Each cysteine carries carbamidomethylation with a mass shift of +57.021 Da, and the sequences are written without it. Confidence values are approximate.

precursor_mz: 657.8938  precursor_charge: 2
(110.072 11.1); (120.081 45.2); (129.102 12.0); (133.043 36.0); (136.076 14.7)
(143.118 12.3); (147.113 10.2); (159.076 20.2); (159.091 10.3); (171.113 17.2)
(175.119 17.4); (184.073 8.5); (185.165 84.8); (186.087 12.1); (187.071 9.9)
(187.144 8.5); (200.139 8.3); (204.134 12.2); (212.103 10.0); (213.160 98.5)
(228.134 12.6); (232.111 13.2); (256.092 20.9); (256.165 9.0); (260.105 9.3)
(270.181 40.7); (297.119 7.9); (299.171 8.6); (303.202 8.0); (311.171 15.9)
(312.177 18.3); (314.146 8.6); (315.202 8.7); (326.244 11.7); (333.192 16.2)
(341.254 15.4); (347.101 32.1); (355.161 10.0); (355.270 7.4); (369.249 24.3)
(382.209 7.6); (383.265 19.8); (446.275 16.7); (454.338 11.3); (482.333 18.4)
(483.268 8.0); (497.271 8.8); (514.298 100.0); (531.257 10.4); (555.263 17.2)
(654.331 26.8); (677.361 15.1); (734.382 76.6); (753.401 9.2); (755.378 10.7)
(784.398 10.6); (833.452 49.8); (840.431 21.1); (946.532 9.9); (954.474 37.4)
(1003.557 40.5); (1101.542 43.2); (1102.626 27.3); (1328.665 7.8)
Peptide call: LVVGLVGYPNVGK, probability 99%
Modified residues: none
Elemental formula: C62H103N15O16
Monoisotopic mass: 1313.7707 Da
Precursor error: +1.8 ppm
Backbone bonds with an ion: 10 of 12
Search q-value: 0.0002
From protein: Predicted GTP-binding protein MMR1 (A0A0F7SID2)
Position in protein: 370-382
Stretches of unproven order: L1-V2, P9-N10
Marked peaks: 514.298 -> y5 | 213.160 -> b2 | 185.165 -> a2 | 734.382 -> y7 | 833.452 -> y8 | 270.181 -> int VGL | 1003.557 -> y10 | 1102.626 -> y11 | 369.249 -> b4 | 482.333 -> b5 | 171.113 -> int GL | 311.171 -> int PNV | 341.254 -> a4 | 677.361 -> y6 | 136.076 -> immonium Y | 143.118 -> int GL-CO | 204.134 -> y2 | 129.102 -> y1-H2O | 454.338 -> a5 | 147.113 -> y1 | 212.103 -> int PN | 946.532 -> y9 | 256.165 -> int VVG | 497.271 -> y5-NH3 | 303.202 -> y3
Another precursor seems to contribute: DACVQANIFNSVVNEHR, charge 3, m/z 658.32; its peaks: 175.119 -> y1 | 187.071 -> b2 | 312.177 -> y2 | 347.101 -> b3 | 555.263 -> y4 | 654.331 -> y5 | 753.401 -> y6 | 840.431 -> y7 | 954.474 -> y8 | 1101.542 -> y9 | 1328.665 -> y11

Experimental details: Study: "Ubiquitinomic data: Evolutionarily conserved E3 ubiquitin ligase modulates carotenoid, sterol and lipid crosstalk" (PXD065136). This one is from Phaffia rhodozyma. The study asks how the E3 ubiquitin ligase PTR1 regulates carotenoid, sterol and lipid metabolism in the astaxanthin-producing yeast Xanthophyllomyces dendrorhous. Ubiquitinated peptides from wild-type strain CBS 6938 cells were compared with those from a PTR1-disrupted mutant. The sample: strain: CBS 6938; genotype: wild type; material: cells; time: 12 h culture; extract: K-ε-GG ubiquitin remnant peptide enrichment. Protein digestion was performed with trypsin. Which instrument and fragmentation? Q Exactive HF-X and HCD.